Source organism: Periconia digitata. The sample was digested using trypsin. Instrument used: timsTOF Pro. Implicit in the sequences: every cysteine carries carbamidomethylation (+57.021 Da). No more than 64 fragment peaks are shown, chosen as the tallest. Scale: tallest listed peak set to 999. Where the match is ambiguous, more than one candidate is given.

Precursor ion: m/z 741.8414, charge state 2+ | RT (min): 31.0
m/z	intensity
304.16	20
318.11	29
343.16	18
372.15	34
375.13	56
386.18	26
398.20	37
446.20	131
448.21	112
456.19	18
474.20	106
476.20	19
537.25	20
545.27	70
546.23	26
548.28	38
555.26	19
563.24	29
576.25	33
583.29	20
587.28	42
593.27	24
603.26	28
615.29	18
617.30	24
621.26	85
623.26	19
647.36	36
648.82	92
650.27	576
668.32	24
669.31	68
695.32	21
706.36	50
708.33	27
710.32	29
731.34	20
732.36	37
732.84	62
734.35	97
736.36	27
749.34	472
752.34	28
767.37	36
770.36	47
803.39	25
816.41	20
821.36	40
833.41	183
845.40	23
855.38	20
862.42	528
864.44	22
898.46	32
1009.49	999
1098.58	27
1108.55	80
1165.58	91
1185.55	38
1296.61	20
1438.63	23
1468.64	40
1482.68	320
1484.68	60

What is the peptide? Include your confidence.
#1 GEMGVFLVSDGSER, almost certain, 99%

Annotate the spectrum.
1009.49,y9
650.27,y6
862.42,y8
749.34,y7
1482.68,precursor
833.41,b8
446.20,a5
448.21,y4
474.20,b5
734.35,b7
648.82,y12^2
1165.58,y11
621.26,b6
1108.55,y10
732.84,precursor-H2O^2
375.13,b4
706.36,a7
563.24,y5
318.11,b3
603.26,b6-H2O
593.27,a6
845.40,y8-NH3
304.16,y2
731.34,y7-H2O
583.29,y11^2
1296.61,y12
456.19,b5-H2O

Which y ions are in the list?
y2, y4, y5, y6, y7, y8, y9, y10, y11 and y12.